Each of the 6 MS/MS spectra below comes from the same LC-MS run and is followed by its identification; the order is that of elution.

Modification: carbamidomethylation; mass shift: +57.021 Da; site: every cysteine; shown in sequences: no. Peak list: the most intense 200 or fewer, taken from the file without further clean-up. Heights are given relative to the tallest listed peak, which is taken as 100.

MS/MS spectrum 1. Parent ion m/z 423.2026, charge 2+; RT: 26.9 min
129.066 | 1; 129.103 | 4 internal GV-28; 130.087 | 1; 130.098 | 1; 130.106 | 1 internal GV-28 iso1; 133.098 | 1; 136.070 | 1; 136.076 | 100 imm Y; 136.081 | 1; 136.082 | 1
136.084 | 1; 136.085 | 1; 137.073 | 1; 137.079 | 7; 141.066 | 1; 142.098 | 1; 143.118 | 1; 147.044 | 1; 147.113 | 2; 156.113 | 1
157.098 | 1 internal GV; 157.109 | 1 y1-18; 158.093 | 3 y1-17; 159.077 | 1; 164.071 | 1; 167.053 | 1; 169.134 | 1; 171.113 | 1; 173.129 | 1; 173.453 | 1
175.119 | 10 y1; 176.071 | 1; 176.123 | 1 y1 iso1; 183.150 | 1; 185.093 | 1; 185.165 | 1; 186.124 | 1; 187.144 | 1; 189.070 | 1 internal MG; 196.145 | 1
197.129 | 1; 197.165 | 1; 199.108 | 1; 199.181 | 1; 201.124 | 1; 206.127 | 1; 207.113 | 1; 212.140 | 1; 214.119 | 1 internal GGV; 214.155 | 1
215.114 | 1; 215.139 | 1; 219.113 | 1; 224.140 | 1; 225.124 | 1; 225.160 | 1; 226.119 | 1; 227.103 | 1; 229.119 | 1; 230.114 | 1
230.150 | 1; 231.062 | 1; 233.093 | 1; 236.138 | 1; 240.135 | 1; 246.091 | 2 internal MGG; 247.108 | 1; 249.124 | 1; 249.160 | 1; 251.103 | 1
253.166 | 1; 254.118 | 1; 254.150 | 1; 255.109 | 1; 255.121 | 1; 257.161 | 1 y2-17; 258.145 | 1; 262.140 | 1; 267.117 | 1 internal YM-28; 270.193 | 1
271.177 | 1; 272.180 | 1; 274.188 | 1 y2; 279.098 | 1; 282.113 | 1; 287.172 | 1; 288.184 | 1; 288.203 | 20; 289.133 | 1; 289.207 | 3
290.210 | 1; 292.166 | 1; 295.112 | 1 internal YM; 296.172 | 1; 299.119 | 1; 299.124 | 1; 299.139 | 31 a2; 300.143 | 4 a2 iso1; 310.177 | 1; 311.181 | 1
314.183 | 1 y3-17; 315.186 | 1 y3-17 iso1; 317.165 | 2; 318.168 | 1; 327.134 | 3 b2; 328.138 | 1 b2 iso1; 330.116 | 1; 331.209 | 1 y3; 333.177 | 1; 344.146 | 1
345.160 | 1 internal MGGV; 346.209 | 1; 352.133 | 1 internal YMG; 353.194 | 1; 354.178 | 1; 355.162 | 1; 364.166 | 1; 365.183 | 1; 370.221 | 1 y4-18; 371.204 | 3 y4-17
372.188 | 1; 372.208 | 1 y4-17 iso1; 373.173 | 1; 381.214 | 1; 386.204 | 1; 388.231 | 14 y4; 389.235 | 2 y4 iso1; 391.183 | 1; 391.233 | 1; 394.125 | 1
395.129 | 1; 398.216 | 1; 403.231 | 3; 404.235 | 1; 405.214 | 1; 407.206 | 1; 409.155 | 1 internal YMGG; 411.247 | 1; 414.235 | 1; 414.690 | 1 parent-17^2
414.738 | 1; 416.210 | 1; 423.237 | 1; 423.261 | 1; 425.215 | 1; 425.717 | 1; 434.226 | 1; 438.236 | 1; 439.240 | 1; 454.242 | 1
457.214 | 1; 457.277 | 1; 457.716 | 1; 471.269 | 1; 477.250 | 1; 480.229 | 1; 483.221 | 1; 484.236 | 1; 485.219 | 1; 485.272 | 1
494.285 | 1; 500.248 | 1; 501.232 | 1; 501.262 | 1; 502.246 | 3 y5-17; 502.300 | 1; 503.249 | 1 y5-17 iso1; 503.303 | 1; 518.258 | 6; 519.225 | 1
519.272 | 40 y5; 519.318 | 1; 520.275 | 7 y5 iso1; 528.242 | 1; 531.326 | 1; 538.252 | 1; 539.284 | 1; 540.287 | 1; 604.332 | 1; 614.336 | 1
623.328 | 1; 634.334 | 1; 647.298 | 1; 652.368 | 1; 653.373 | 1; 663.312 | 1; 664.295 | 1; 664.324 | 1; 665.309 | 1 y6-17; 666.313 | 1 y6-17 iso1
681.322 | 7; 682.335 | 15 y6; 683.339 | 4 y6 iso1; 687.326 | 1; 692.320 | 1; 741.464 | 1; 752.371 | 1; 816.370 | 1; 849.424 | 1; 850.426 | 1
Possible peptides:
1. YYMGGVR [very high]

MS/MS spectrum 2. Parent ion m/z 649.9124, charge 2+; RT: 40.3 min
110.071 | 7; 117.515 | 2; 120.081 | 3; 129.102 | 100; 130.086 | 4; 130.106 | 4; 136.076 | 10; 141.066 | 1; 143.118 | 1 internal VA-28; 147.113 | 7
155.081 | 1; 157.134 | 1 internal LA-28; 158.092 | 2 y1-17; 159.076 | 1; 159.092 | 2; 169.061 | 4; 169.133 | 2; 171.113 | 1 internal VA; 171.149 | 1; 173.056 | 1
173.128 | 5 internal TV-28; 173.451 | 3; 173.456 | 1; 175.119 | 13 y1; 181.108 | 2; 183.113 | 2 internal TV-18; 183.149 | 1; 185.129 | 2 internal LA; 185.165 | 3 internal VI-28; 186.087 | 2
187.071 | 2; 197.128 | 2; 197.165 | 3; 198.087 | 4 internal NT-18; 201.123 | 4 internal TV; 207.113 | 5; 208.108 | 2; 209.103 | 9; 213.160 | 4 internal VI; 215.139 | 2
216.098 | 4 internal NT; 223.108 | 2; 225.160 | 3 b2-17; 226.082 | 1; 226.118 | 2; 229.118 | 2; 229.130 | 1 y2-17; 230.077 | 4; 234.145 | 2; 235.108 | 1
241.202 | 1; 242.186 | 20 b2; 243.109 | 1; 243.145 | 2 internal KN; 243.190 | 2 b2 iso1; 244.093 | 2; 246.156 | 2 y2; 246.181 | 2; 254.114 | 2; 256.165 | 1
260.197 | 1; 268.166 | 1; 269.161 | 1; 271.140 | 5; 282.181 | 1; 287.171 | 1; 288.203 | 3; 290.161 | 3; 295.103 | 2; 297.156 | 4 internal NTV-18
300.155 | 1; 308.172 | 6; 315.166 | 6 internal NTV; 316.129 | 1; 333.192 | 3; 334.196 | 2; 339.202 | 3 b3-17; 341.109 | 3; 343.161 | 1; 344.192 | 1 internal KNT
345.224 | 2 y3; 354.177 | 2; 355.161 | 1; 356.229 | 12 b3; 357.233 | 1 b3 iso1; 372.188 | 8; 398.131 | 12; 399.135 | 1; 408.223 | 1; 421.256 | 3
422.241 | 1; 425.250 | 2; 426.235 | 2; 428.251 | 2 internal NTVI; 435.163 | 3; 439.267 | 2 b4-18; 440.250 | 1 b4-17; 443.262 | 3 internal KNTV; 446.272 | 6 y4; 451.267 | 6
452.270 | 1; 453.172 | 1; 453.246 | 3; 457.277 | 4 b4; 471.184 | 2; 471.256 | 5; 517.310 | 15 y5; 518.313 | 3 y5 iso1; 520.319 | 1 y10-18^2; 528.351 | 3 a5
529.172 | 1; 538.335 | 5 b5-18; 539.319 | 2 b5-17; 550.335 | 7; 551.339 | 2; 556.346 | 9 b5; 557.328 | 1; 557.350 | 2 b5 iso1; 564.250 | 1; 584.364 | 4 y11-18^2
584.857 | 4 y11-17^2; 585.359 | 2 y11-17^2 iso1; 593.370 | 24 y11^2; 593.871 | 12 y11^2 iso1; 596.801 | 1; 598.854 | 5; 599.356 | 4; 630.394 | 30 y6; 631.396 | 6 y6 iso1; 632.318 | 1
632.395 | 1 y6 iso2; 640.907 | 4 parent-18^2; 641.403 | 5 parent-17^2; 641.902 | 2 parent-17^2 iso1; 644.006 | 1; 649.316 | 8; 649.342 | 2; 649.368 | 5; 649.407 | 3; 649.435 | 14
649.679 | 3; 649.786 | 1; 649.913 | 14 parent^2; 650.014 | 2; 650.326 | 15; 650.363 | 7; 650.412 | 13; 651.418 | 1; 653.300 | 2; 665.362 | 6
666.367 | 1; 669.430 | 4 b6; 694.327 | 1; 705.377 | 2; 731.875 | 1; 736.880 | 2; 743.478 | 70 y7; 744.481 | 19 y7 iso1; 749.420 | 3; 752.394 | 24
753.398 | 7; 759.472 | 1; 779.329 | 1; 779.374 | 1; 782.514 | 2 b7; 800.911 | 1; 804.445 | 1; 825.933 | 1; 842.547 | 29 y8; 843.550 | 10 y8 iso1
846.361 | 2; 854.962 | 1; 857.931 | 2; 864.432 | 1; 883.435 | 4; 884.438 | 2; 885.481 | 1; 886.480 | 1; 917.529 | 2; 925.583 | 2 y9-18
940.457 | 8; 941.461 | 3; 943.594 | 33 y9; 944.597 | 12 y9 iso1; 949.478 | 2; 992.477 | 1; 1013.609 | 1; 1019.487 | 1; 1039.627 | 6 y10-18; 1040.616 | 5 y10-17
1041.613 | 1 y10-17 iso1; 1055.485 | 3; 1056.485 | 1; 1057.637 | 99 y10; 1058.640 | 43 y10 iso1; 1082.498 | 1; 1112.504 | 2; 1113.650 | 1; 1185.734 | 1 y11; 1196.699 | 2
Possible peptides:
1. IKNTVILATVAR [very high]

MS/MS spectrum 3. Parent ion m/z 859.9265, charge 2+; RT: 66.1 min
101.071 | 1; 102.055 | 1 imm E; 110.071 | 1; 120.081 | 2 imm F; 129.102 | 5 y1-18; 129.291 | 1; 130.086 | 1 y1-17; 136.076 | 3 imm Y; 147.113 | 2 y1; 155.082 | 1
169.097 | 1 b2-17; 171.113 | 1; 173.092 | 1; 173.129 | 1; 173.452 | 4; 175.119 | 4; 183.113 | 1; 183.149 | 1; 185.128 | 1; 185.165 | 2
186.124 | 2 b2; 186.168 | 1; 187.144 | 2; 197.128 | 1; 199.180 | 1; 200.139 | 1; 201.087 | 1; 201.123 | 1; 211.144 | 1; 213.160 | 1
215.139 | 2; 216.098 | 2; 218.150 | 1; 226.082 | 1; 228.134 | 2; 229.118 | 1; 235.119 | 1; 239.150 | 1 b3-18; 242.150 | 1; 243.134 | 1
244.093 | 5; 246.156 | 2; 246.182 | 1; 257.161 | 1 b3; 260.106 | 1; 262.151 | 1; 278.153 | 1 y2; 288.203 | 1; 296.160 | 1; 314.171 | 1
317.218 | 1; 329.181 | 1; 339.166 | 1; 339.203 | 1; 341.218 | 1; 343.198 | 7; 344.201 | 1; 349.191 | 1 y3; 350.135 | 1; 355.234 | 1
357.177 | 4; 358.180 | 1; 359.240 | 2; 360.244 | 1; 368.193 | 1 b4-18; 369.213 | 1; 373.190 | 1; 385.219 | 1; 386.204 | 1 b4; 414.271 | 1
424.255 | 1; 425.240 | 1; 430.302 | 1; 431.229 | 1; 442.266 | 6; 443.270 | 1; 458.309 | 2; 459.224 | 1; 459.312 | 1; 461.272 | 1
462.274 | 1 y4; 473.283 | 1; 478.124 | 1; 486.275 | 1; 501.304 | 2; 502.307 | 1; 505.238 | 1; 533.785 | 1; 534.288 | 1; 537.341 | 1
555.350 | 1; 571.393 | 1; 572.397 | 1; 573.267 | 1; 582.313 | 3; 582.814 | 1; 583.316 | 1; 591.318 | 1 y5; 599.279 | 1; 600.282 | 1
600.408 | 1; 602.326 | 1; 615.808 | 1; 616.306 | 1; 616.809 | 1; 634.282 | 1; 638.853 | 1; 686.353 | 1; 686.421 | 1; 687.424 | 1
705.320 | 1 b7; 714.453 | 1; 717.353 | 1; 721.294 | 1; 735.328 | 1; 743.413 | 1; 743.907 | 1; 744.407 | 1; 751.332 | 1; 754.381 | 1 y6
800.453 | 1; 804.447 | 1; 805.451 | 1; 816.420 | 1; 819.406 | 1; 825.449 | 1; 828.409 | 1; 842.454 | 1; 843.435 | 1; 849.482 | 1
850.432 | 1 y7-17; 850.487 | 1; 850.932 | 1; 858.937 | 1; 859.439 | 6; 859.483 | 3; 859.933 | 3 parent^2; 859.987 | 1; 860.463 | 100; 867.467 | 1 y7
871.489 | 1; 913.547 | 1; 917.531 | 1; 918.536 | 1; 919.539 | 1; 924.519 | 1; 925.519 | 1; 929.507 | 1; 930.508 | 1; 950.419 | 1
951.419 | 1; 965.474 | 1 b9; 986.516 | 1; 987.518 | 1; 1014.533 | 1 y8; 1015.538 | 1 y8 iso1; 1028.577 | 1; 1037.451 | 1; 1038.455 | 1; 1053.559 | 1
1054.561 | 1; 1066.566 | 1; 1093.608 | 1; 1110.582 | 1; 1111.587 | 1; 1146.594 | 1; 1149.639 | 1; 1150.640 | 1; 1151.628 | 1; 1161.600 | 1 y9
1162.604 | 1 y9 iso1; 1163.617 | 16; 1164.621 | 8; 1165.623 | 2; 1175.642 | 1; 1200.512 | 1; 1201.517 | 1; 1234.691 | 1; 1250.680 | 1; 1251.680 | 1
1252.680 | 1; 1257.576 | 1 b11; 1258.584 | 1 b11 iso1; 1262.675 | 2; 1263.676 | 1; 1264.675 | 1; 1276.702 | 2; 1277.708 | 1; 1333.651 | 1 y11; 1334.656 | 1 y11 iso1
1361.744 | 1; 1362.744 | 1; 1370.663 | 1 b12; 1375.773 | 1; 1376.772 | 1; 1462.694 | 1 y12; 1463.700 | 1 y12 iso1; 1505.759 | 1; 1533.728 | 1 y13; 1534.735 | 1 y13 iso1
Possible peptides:
1. GKAEGDFFIYEIAMK [very high]
Probably mixed in: TIQVIPHIVDEIANR, 2+, precursor 859.48. Ions: y1 175.119, b2 215.139, b3 343.198, b4 442.266, y4 473.283, b5 555.350, y5 602.326, y6 717.353, y7 816.420, y8 929.507, y9 1066.566, y10 1163.617, y11 1276.702, y12 1375.773

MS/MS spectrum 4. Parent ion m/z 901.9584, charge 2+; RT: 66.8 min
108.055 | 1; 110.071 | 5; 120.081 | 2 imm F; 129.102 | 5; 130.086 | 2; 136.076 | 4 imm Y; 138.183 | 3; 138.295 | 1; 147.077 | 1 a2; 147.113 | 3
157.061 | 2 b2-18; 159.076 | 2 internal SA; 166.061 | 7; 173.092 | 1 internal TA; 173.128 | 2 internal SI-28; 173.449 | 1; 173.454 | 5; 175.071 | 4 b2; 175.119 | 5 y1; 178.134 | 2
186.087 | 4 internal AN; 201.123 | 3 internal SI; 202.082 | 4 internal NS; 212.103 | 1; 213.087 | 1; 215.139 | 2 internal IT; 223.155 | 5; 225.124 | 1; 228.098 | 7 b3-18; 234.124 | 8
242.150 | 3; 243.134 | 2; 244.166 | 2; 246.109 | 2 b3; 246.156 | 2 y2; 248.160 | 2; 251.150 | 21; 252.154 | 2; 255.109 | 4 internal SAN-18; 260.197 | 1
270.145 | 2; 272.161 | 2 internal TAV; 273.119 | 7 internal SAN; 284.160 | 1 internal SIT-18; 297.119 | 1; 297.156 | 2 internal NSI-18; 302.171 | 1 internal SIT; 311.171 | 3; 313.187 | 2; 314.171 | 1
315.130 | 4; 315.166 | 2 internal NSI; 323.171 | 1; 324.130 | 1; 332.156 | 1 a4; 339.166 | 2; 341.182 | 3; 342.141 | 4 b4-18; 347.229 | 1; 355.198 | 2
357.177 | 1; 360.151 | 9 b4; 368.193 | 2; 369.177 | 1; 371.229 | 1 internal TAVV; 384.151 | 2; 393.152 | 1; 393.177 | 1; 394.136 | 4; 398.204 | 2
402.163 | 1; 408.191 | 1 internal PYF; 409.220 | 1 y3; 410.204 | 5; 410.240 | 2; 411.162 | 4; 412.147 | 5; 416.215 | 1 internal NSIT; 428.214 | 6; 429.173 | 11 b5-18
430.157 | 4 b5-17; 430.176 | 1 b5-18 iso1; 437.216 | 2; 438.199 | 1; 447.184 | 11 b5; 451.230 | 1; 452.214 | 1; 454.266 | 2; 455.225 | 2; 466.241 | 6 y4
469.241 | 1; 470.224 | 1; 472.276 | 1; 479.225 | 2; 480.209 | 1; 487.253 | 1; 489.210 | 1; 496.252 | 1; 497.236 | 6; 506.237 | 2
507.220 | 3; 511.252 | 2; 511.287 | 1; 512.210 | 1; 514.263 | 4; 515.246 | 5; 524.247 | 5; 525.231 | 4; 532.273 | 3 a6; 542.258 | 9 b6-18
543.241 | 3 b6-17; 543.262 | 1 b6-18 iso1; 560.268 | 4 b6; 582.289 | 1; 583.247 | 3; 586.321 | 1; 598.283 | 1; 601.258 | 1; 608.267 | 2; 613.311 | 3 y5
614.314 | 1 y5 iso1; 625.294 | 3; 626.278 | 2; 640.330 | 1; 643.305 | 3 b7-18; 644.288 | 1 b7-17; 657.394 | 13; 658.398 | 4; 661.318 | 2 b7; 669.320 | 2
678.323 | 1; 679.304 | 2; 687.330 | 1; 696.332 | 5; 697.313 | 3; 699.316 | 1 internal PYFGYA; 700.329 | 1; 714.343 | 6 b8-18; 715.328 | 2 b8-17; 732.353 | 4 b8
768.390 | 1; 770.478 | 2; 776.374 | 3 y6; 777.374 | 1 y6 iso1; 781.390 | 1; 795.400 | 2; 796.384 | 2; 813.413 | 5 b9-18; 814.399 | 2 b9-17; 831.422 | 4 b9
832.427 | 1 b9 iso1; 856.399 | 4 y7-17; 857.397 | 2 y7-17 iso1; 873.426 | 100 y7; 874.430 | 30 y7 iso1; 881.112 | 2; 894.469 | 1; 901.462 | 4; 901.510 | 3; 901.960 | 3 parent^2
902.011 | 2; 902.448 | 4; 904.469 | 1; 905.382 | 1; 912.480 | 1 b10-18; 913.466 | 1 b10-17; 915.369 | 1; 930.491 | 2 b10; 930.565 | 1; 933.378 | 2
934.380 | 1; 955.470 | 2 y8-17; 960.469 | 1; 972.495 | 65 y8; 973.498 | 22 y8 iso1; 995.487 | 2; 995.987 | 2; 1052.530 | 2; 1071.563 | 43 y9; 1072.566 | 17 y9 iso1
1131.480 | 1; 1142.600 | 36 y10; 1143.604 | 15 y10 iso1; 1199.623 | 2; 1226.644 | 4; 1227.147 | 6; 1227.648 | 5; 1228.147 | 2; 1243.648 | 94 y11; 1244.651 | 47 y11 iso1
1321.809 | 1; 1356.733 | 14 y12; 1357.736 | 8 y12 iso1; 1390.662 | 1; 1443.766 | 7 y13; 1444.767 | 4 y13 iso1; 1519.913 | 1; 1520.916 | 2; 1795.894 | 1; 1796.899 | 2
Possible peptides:
1. SSANSITAVVPYFGYAR [very high]

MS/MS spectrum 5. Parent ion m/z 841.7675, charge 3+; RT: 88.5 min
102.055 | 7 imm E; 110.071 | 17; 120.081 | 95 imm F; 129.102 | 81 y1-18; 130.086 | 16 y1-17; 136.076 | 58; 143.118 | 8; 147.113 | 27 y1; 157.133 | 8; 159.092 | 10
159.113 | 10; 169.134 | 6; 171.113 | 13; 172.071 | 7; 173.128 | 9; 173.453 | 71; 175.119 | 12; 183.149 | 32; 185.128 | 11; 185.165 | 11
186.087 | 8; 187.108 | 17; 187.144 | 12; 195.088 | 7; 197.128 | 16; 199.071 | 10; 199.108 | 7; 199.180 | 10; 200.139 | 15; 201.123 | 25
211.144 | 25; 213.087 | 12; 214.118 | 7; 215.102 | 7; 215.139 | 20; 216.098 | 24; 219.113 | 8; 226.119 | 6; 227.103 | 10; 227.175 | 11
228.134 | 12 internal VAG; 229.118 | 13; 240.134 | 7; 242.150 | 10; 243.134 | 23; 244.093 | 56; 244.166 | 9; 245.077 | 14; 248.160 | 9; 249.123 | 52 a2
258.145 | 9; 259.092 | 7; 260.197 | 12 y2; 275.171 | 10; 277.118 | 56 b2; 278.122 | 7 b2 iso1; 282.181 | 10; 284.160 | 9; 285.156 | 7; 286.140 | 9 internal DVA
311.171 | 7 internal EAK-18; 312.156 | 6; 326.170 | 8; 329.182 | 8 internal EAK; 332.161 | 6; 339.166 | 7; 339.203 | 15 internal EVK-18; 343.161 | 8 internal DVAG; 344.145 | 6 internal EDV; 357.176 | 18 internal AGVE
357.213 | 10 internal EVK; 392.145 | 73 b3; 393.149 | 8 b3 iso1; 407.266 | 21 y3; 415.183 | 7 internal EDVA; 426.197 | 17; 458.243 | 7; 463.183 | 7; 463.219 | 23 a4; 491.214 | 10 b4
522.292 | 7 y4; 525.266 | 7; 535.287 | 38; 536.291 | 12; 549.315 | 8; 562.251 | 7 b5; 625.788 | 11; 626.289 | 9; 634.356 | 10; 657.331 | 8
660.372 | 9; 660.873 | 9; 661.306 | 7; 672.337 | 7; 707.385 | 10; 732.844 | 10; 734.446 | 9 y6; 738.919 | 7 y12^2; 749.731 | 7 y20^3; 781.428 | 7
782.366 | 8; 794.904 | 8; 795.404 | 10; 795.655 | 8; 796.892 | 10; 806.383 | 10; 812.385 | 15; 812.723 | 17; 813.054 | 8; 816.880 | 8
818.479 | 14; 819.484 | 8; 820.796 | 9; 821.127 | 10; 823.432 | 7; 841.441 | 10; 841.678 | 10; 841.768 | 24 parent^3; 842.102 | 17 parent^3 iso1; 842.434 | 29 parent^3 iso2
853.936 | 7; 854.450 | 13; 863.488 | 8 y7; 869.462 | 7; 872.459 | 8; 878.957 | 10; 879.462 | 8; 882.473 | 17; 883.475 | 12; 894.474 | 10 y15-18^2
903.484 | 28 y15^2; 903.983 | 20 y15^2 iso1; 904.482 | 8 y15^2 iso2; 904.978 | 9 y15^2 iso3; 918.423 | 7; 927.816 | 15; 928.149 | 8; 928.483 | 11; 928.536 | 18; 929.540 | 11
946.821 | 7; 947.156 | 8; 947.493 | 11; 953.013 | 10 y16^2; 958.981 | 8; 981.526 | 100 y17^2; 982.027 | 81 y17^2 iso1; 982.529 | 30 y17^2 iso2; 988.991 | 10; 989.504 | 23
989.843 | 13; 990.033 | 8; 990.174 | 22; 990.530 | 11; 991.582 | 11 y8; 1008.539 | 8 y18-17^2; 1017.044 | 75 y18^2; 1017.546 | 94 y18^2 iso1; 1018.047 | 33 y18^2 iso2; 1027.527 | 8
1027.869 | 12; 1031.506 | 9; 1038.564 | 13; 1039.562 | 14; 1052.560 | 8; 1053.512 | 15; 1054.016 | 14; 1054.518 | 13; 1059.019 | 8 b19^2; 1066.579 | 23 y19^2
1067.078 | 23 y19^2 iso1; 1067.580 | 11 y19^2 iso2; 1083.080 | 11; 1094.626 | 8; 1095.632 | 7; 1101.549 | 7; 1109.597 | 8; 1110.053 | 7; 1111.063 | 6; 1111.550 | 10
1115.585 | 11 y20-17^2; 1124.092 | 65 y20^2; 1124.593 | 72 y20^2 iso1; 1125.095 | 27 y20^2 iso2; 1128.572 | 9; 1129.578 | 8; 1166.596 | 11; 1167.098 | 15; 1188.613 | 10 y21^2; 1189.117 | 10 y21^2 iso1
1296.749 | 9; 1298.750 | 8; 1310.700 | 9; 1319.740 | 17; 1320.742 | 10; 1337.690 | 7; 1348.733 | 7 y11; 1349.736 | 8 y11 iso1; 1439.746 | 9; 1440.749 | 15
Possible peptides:
1. FEDVAGVEEAKEEVKEIVDFLK [very high]
Probably mixed in: SVKEVMDEILIEAEAIKGAGCQHFATFVNR, 4+, precursor 841.43. Ions: y1 175.119, b2 187.108, y6 707.385, y7 854.450, b8 918.423, b9 1031.506

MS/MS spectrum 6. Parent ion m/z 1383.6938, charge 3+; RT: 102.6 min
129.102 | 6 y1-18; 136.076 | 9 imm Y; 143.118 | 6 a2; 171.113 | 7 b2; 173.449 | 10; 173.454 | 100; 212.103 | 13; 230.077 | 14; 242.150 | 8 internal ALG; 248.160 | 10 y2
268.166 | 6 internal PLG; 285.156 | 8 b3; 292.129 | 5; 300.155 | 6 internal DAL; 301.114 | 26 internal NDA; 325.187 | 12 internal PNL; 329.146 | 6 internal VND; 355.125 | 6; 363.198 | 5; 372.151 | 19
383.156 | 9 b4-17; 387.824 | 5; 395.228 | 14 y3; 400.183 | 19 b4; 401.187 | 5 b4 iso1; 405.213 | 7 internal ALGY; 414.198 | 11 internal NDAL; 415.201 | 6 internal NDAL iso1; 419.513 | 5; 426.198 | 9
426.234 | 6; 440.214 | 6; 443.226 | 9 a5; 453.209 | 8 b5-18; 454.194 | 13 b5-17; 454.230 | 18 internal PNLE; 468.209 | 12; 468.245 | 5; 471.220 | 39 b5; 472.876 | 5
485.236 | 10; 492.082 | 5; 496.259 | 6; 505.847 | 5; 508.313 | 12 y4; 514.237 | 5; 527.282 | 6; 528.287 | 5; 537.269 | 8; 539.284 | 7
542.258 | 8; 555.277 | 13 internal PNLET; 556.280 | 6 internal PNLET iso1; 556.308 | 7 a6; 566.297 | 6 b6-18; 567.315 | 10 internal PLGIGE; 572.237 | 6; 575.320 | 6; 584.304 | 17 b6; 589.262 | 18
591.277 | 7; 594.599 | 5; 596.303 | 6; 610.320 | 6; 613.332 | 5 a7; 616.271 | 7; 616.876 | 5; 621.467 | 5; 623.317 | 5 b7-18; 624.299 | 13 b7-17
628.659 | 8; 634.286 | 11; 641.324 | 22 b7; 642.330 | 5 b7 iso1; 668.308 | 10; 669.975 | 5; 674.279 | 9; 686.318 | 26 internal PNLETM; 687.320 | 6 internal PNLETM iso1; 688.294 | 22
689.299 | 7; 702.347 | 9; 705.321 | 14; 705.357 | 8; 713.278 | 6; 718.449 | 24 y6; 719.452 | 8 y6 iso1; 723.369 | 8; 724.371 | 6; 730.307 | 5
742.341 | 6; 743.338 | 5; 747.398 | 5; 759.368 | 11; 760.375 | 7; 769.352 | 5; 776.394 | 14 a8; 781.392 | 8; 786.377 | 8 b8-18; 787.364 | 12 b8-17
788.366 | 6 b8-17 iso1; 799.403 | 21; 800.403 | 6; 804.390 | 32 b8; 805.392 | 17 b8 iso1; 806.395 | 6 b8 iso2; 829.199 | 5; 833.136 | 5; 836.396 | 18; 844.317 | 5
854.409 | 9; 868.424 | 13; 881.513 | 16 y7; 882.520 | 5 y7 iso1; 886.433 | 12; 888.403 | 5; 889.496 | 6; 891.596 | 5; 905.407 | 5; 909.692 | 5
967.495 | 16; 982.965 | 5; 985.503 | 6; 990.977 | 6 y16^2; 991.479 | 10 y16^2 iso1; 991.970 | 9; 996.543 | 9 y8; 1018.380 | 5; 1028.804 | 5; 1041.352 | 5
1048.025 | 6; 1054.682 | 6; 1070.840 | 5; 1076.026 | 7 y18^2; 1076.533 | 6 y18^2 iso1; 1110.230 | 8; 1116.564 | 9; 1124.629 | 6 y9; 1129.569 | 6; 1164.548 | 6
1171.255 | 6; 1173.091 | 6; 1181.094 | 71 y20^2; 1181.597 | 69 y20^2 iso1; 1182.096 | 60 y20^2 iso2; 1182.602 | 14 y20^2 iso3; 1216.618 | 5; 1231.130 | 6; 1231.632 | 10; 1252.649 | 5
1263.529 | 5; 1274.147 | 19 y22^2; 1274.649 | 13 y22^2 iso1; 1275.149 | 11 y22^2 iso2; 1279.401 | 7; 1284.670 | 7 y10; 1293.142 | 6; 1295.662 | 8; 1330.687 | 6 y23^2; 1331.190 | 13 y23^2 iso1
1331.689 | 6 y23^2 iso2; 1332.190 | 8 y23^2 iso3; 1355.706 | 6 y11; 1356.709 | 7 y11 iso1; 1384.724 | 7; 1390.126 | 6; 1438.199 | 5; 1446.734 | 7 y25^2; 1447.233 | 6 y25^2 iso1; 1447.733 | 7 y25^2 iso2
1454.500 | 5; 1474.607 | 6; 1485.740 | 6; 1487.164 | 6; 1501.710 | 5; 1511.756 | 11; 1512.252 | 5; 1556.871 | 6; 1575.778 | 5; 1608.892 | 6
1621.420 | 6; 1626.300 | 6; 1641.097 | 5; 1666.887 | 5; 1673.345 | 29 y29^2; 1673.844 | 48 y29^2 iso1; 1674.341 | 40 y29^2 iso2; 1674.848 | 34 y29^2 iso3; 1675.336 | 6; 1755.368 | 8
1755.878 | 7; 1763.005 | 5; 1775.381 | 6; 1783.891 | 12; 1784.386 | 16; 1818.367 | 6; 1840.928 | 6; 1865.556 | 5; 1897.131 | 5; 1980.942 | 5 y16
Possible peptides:
1. AVNDALGYPNLETMISVPLGIGEFYEACKDYPILFTK [very high]

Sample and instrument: The study covers Sulfurospirillum multivorans and Sulfurospirillum cavolei NBRC 109482. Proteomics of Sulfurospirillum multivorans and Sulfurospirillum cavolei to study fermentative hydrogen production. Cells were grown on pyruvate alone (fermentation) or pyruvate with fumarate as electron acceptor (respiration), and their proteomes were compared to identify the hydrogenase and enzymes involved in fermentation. The sample: material: cells; extract: crude extract, short SDS gel cleanup. enzyme=trypsin. Instrument = Orbitrap Fusion; fragmentation = HCD.